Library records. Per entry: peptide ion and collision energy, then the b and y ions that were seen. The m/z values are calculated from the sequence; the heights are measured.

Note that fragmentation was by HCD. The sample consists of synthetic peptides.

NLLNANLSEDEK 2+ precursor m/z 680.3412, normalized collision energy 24
```text
#1 147.113:6.9 y1
#2 228.134:85.2 b2
#3 276.155:7.8 y2
#4 341.218:64.1 b3
#5 391.182:6.8 y3
#6 455.261:9.9 b4
#7 520.225:6.7 y4
#8 526.298:12.7 b5
#9 566.778:21.7 y10(2+)
#10 607.257:26.0 y5
#11 623.320:10.3 y11(2+)
#12 640.341:2.8 b6
#13 720.341:12.1 y6
#14 753.425:4.4 b7
#15 834.384:26.8 y7
#16 840.457:0.8 b8
#17 905.421:34.1 y8
#18 1019.464:100.0 y9
#19 1084.527:1.2 b10
#20 1132.548:78.5 y10
#21 1245.632:0.5 y11
```

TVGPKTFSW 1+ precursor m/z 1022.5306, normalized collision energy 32
```text
#1 258.145:7.7 b3
#2 292.129:13.4 y2
#3 483.293:29.4 b5
#4 584.340:61.7 b6
#5 668.340:10.8 y5
#6 731.409:44.1 b7
#7 765.393:54.5 y6
#8 818.441:31.1 b8
#9 822.414:100.0 y7
#10 921.483:8.1 y8
```

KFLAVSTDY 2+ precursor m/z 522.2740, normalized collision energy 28
```text
#1 182.081:100.0 y1
#2 276.171:4.0 b2
#3 280.184:0.7 b5(2+)
#4 297.108:79.8 y2
#5 323.700:2.1 b6(2+)
#6 389.255:16.0 b3
#7 398.156:8.3 y3
#8 431.737:0.8 b8(2+)
#9 460.292:15.9 b4
#10 485.188:23.8 y4
#11 559.360:64.6 b5
#12 584.256:2.9 y5
#13 646.392:7.7 b6
#14 655.293:2.3 y6
#15 747.440:10.2 b7
#16 768.377:0.5 y7
#17 862.467:45.8 b8
```

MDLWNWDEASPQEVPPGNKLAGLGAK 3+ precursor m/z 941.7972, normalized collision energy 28
```text
#1 147.113:2.4 y1
#2 247.075:28.0 b2
#3 275.171:5.9 y3
#4 360.159:36.7 b3
#5 388.255:2.6 y4
#6 445.277:3.5 y5
#7 513.309:3.2 y11(2+)
#8 546.238:12.2 b4
#9 561.835:96.6 y12(2+)
#10 611.369:6.6 y13(2+)
#11 629.398:2.4 y7
#12 660.281:8.4 b5
#13 788.446:27.6 y16(2+)
#14 831.962:11.5 y17(2+)
#15 846.360:6.1 b6
#16 867.481:13.0 y18(2+)
#17 932.002:9.1 y19(2+)
#18 989.516:23.2 y20(2+)
#19 1025.610:12.6 y11
#20 1082.555:19.1 y21(2+)
#21 1122.663:100.0 y12
#22 1221.731:6.5 y13
#23 1232.616:3.4 y23(2+)
#24 1575.885:5.1 y16
```

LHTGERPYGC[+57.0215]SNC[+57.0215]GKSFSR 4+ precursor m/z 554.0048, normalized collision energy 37
```text
#1 175.119:24.8 y1
#2 251.150:100.0 b2
#3 262.151:15.9 y2
#4 409.219:17.6 y3
#5 421.203:18.5 y7(2+)
#6 478.224:10.4 y8(2+)
#7 496.251:91.8 y4
#8 521.740:9.9 y9(2+)
#9 621.274:16.7 y16(3+)
#10 624.346:19.8 y5
#11 630.266:12.9 y11(2+)
#12 654.956:29.2 y17(3+)
#13 681.368:42.3 y6
#14 760.324:10.5 y13(2+)
#15 841.398:28.7 y7
#16 931.407:9.5 y16(2+)
```

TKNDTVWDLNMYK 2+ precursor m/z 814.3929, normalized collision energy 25
```text
#1 230.150:16.2 b2
#2 310.176:14.2 y2
#3 459.220:9.3 b4
#4 659.336:12.3 b6
#5 668.344:9.5 y5
#6 763.869:8.9 y12(2+)
#7 783.371:100.0 y6
#8 969.450:31.4 y7
#9 1068.518:9.5 y8
#10 1169.566:11.8 y9
#11 1284.593:13.3 y10
#12 1398.636:26.8 y11
```

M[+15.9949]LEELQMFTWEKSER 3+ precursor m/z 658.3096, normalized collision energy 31
```text
#1 175.119:96.3 y1
#2 261.127:27.2 b2
#3 390.169:11.0 b3
#4 391.194:13.4 y3
#5 519.289:16.6 y4
#6 541.767:30.8 y8(2+)
#7 648.331:36.6 y5
#8 671.316:34.5 y10(2+)
#9 727.858:35.6 y11(2+)
#10 792.380:72.7 y12(2+)
#11 834.410:40.6 y6
#12 856.901:100.0 y13(2+)
#13 935.458:52.4 y7
#14 1082.526:40.6 y8
#15 1213.567:10.7 y9
```

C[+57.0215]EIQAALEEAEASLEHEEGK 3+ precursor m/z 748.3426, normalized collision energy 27
```text
#1 147.113:21.4 y1
#2 204.134:17.8 y2
#3 290.081:90.9 b2
#4 403.165:33.4 b3
#5 599.278:15.2 y5
#6 600.281:10.3 y11(2+)
#7 673.297:18.8 b6
#8 728.321:18.8 y6
#9 729.323:36.9 y13(2+)
#10 785.865:15.3 y14(2+)
#11 786.381:26.7 b7
#12 821.384:34.5 y15(2+)
#13 856.902:76.3 y16(2+)
#14 920.932:67.6 y17(2+)
#15 928.437:29.8 y8
#16 977.474:100.0 y18(2+)
#17 999.474:24.0 y9
#18 1199.554:21.2 y11
```

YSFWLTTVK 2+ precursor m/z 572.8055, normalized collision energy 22
```text
#1 147.113:7.3 y1
#2 251.103:59.5 b2
#3 347.229:12.0 y3
#4 398.171:11.7 b3
#5 447.758:29.7 y7(2+)
#6 448.277:40.8 y4
#7 491.274:3.0 y8(2+)
#8 561.361:55.6 y5
#9 584.250:14.7 b4
#10 697.334:7.0 b5
#11 747.440:73.2 y6
#12 894.508:100.0 y7
#13 981.540:46.1 y8
```

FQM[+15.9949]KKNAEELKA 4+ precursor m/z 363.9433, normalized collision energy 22
```text
#1 166.121:4.0 y3(2+)
#2 218.150:42.8 y2
#3 276.134:22.0 b2
#4 276.136:22.0 b4(2+)
#5 288.818:3.4 b7(3+)
#6 301.503:2.4 y8(3+)
#7 331.234:73.3 y3
#8 331.832:61.8 b8(3+)
#9 374.846:17.6 b9(3+)
#10 393.213:23.6 y10(3+)
#11 397.205:8.6 b6(2+)
#12 412.541:2.9 b10(3+)
#13 432.723:31.1 b7(2+)
#14 435.899:52.5 y11(3+)
#15 451.751:2.9 y8(2+)
#16 455.239:12.1 b11(3+)
#17 460.277:100.0 y4
#18 497.245:52.6 b8(2+)
#19 515.798:3.1 y9(2+)
#20 561.766:19.3 b9(2+)
#21 589.316:12.9 y10(2+)
#22 589.319:12.9 y5
#23 618.308:10.8 b10(2+)
```